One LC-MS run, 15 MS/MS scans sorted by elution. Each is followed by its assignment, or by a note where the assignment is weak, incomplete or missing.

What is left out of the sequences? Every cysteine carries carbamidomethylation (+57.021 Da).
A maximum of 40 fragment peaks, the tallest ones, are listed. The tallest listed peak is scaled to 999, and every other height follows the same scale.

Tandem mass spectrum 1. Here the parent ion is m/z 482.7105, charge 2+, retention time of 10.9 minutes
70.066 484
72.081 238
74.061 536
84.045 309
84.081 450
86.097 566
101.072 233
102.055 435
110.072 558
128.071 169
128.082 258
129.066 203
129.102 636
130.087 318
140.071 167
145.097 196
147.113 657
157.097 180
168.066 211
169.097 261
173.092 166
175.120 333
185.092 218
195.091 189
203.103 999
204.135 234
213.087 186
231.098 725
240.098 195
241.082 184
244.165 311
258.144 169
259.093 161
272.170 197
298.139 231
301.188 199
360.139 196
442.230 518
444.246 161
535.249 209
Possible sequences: no reliable match

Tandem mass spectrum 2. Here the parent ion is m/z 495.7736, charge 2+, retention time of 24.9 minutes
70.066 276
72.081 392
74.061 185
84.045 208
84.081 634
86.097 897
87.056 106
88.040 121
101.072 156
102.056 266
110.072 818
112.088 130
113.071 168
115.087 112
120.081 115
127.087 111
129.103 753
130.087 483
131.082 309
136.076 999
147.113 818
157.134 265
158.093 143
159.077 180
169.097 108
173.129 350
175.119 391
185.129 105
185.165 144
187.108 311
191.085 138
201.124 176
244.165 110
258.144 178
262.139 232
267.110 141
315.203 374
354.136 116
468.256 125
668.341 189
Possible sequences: no peptide assigned

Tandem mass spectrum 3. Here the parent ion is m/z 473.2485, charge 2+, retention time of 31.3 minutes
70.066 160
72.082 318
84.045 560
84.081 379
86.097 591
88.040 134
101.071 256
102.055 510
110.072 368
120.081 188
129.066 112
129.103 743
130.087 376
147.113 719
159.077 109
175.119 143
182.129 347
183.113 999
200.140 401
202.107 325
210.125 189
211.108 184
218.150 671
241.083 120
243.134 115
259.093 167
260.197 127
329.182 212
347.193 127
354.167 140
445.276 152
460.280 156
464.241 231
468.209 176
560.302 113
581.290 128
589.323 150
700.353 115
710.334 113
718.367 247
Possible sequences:
1) QVEELEAK - 0.99
Monoisotopic mass: 944.4815 Da; Stretches of unproven order: Q1-V2
Matched peaks:
70.066 160 ?
72.082 318 imm V
84.045 560 imm E-18
84.081 379 imm K-17
86.097 591 imm L/I
88.040 134 ?
101.071 256 a1
102.055 510 imm E
110.072 368 ?
120.081 188 ?
129.066 112 ?
129.103 743 y1-18
130.087 376 y1-17
147.113 719 y1
159.077 109 ?
175.119 143 ?
182.129 347 ?
183.113 999 ?
200.140 401 a2
202.107 325 ?
210.125 189 b2-18
211.108 184 b2-17
218.150 671 y2
241.083 120 internal-EE-18
243.134 115 internal-EL
259.093 167 internal-EE
260.197 127 ?
329.182 212 a3
347.193 127 y3
354.167 140 ?
445.276 152 ?
460.280 156 y4
464.241 231 precursor-18^2+
468.209 176 b4-18
560.302 113 ?
581.290 128 b5-18
589.323 150 y5
700.353 115 y6-18
710.334 113 b6-18
718.367 247 y6

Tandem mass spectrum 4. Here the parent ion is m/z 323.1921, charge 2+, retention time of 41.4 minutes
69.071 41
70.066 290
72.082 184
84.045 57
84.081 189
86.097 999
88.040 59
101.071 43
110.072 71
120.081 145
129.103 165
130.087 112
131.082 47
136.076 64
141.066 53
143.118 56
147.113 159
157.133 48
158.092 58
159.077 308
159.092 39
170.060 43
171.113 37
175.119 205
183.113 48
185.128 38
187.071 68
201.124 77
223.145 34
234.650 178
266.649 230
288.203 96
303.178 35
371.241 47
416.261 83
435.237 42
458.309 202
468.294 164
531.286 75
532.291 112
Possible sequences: none found

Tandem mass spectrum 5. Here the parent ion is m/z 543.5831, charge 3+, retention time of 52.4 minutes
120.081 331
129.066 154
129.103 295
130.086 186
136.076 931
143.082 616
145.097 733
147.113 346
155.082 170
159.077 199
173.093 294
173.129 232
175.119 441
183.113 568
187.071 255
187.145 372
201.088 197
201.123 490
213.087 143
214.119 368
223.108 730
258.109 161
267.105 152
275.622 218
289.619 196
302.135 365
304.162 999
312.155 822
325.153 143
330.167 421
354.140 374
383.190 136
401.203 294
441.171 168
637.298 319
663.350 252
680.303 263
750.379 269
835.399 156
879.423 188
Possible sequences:
1) TAPGGNDHEIFADER - 0.99
Monoisotopic mass: 1627.7227 Da; Stretches of unproven order: T1-A2, G4-H8, F11-D13
Matched peaks:
120.081 331 imm F
129.066 154 ?
129.103 295 ?
130.086 186 ?
136.076 931 ?
143.082 616 ?
145.097 733 a2
147.113 346 ?
155.082 170 b2-18
159.077 199 ?
173.093 294 b2
173.129 232 ?
175.119 441 y1
183.113 568 ?
187.071 255 ?
187.145 372 ?
201.088 197 ?
201.123 490 ?
213.087 143 ?
214.119 368 ?
223.108 730 ?
258.109 161 ?
267.105 152 ?
275.622 218 ?
289.619 196 ?
302.135 365 ?
304.162 999 y2
312.155 822 ?
325.153 143 ?
330.167 421 ?
354.140 374 ?
383.190 136 ?
401.203 294 ?
441.171 168 internal-PGGND
637.298 319 y5
663.350 252 ?
680.303 263 y12^2+
750.379 269 y6
835.399 156 ?
879.423 188 y7

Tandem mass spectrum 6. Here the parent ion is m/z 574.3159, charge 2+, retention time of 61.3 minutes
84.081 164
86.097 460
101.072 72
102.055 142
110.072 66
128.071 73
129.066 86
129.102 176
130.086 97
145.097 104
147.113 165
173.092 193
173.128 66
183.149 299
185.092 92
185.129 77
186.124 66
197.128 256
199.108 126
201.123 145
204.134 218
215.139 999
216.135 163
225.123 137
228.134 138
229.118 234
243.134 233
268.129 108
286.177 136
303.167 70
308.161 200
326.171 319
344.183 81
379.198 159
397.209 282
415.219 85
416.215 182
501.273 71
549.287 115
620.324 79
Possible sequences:
1) TELLAADSLSK - 0.75
2) TLELAADSLSK - 0.05
Matched peaks (first sequence):
84.081 164 imm K-17
86.097 460 imm L/I
101.072 72 ?
102.055 142 imm E
110.072 66 ?
128.071 73 ?
129.066 86 ?
129.102 176 y1-18
130.086 97 y1-17
145.097 104 ?
147.113 165 y1
173.092 193 ?
173.128 66 ?
183.149 299 ?
185.092 92 ?
185.129 77 ?
186.124 66 ?
197.128 256 ?
199.108 126 ?
201.123 145 ?
204.134 218 ?
215.139 999 ?
216.135 163 y2-18
225.123 137 ?
228.134 138 ?
229.118 234 ?
243.134 233 ?
268.129 108 ?
286.177 136 ?
303.167 70 ?
308.161 200 ?
326.171 319 b3-18
344.183 81 b3
379.198 159 ?
397.209 282 ?
415.219 85 ?
416.215 182 ?
501.273 71 ?
549.287 115 y5
620.324 79 y6

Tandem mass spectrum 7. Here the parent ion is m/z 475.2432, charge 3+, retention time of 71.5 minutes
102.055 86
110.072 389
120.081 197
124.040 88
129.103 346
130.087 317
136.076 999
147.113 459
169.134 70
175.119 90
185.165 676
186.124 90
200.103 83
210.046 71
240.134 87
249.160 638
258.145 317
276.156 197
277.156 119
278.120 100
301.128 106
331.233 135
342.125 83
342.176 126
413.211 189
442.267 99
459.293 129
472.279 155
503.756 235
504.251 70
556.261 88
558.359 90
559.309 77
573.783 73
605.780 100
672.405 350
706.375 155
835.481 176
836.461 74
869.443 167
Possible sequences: no reliable match

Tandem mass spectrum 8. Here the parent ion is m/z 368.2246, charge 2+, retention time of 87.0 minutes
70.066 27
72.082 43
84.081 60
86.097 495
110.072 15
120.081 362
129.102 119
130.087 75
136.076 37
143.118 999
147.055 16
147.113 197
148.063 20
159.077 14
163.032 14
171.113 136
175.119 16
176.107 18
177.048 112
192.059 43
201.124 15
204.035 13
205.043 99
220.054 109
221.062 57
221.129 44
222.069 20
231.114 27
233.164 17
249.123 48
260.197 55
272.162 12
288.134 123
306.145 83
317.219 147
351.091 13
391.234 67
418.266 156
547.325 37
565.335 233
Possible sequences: no confident match

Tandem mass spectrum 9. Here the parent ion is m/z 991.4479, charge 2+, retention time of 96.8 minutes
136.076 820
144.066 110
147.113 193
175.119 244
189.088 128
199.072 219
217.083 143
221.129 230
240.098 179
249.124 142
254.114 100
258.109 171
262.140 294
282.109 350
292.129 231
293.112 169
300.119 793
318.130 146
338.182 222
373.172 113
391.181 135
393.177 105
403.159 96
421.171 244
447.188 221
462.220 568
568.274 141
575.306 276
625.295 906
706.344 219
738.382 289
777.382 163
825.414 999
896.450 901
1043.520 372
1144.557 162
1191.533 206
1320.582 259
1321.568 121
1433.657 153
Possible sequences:
1) AGYEQLENDNAAMIAEDK - 0.99
Monoisotopic mass: 1980.8735 Da; Stretches of unproven order: A1-Y3, N8-A11
Matched peaks:
136.076 820 imm Y
144.066 110 ?
147.113 193 y1
175.119 244 ?
189.088 128 ?
199.072 219 ?
217.083 143 ?
221.129 230 ?
240.098 179 ?
249.124 142 ?
254.114 100 ?
258.109 171 ?
262.140 294 y2
282.109 350 ?
292.129 231 b3
293.112 169 ?
300.119 793 ?
318.130 146 ?
338.182 222 ?
373.172 113 y3-18
391.181 135 y3
393.177 105 a4
403.159 96 b4-18
421.171 244 b4
447.188 221 ?
462.220 568 y4
568.274 141 ?
575.306 276 y5
625.295 906 ?
706.344 219 y6
738.382 289 ?
777.382 163 y7
825.414 999 ?
896.450 901 ?
1043.520 372 ?
1144.557 162 ?
1191.533 206 y11
1320.582 259 y12
1321.568 121 ?
1433.657 153 y13

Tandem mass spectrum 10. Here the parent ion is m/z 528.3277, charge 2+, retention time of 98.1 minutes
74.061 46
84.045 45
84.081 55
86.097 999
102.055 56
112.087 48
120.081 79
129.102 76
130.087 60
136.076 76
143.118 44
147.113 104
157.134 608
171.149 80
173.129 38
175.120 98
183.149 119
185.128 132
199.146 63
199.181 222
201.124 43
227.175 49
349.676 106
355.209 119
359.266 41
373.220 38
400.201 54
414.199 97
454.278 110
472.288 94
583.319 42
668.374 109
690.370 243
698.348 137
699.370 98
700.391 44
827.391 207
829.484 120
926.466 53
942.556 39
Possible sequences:
1) ILGQDGILVK - 0.65
Matched peaks:
74.061 46 ?
84.045 45 imm Q-17
84.081 55 imm K-17
86.097 999 imm L/I
102.055 56 ?
112.087 48 ?
120.081 79 ?
129.102 76 y1-18
130.087 60 y1-17
136.076 76 ?
143.118 44 ?
147.113 104 y1
157.134 608 ?
171.149 80 ?
173.129 38 ?
175.120 98 ?
183.149 119 ?
185.128 132 ?
199.146 63 ?
199.181 222 a2
201.124 43 ?
227.175 49 b2
349.676 106 ?
355.209 119 ?
359.266 41 y3
373.220 38 ?
400.201 54 ?
414.199 97 internal-LGQD
454.278 110 ?
472.288 94 ?
583.319 42 ?
668.374 109 ?
690.370 243 ?
698.348 137 ?
699.370 98 ?
700.391 44 ?
827.391 207 ?
829.484 120 y8
926.466 53 ?
942.556 39 y9

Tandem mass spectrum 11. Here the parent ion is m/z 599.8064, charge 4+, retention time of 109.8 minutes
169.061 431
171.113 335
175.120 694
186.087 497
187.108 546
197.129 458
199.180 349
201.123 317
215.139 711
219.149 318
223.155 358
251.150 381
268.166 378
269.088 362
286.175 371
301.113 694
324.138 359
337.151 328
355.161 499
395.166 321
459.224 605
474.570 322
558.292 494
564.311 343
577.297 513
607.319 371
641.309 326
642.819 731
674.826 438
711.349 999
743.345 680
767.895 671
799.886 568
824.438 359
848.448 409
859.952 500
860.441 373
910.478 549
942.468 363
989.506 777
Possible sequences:
1) ANDVLTAIIHGM[+15.9949]RPEESSANVR - 0.90
Monoisotopic mass: 2395.1914 Da; Stretches of unproven order: A1-N2, V4-L5, T6-I8, H10-V21
Matched peaks:
169.061 431 b2-17
171.113 335 ?
175.120 694 y1
186.087 497 b2
187.108 546 ?
197.129 458 ?
199.180 349 ?
201.123 317 ?
215.139 711 ?
219.149 318 ?
223.155 358 ?
251.150 381 ?
268.166 378 internal-LTA-18
269.088 362 ?
286.175 371 internal-LTA
301.113 694 b3
324.138 359 ?
337.151 328 ?
355.161 499 ?
395.166 321 ?
459.224 605 ?
474.570 322 ?
558.292 494 ?
564.311 343 ?
577.297 513 ?
607.319 371 ?
641.309 326 ?
642.819 731 ?
674.826 438 ?
711.349 999 y13-64^2+
743.345 680 y13^2+
767.895 671 ?
799.886 568 y14^2+
824.438 359 ?
848.448 409 ?
859.952 500 ?
860.441 373 ?
910.478 549 ?
942.468 363 y17^2+
989.506 777 ?

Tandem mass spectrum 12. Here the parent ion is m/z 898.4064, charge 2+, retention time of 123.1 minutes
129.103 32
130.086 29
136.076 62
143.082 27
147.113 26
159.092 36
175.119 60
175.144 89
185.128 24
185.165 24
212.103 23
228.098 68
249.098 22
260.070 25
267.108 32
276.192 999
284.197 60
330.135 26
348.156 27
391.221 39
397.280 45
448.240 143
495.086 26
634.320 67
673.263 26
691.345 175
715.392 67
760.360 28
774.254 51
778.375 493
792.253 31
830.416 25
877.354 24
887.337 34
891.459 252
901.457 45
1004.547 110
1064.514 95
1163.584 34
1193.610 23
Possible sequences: unknown

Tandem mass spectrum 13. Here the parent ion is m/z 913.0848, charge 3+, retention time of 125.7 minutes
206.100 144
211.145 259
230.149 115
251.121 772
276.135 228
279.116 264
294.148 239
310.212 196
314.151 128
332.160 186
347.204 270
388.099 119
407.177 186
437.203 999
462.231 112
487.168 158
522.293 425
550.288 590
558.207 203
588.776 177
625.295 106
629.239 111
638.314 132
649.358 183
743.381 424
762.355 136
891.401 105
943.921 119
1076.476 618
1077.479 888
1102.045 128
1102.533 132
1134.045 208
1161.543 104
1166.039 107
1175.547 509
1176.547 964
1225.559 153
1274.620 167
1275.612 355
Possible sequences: unassigned

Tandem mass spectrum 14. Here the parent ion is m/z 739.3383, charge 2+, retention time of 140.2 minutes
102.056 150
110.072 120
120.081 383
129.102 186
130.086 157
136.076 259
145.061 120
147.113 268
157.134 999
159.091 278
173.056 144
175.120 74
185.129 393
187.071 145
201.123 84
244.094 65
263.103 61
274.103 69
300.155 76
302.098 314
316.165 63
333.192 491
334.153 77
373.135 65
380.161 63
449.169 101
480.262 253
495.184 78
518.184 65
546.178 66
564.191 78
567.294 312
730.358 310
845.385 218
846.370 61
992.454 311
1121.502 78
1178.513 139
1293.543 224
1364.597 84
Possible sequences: no peptide assigned

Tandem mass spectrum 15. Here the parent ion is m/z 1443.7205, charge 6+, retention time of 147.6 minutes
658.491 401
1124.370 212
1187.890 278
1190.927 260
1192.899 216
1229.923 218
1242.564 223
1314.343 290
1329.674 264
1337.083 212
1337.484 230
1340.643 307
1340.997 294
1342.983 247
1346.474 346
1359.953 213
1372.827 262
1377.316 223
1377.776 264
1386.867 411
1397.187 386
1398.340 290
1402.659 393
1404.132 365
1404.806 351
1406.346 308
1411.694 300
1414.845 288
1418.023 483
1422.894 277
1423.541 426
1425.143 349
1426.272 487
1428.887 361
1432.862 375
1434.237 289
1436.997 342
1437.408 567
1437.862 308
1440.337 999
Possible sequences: unassigned

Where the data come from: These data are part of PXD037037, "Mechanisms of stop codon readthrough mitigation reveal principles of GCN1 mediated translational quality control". Species listed for the study: Caenorhabditis elegans and Homo sapiens. The peptides result from digestion with trypsin. Acquisition details: instrument Q Exactive HF, fragmentation HCD.